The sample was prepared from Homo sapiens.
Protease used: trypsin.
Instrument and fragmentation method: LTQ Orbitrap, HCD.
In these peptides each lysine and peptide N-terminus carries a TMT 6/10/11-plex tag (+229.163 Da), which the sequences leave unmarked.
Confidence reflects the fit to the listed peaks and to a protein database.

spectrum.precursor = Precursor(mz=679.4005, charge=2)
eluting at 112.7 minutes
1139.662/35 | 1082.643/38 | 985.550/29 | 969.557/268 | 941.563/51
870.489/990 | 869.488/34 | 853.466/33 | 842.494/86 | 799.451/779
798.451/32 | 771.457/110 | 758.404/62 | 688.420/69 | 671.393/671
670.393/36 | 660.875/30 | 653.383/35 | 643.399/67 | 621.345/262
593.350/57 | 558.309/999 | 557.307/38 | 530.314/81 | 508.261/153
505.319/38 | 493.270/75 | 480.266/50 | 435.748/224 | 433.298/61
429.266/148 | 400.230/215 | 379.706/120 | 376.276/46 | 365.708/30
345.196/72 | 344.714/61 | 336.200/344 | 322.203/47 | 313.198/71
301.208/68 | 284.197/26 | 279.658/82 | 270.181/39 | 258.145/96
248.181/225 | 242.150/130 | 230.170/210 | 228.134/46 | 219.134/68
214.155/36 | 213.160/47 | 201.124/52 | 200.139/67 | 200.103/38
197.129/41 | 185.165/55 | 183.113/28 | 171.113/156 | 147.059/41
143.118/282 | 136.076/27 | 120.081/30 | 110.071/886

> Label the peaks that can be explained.
y2 at 219.13 | b1 at 301.21 | b2 at 429.27 | b3 at 558.31 | b4 at 671.39 | b5 at 799.45 | b6 at 870.49 | b7 at 969.56 | b8 at 1082.64 | b9 at 1139.66 | y2-H2O at 201.12 | y3-H2O at 258.15 | b4-H2O at 653.38 | b6-NH3 at 853.47 | a3 at 530.31 | a4 at 643.40 | a5 at 771.46 | a6 at 842.49 | a7 at 941.56 | precursor-H2O++ at 670.39 | int AV-CO at 143.12 | int AV at 171.11 | int VL-CO at 185.17 | int QA at 200.10 | int VL at 213.16 | int LQ-CO at 214.16 | int LQ at 242.15 | int VLG at 270.18 | int AVL at 284.20 | intact tag at 230.17

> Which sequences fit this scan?
AQELQAVLGLS, confident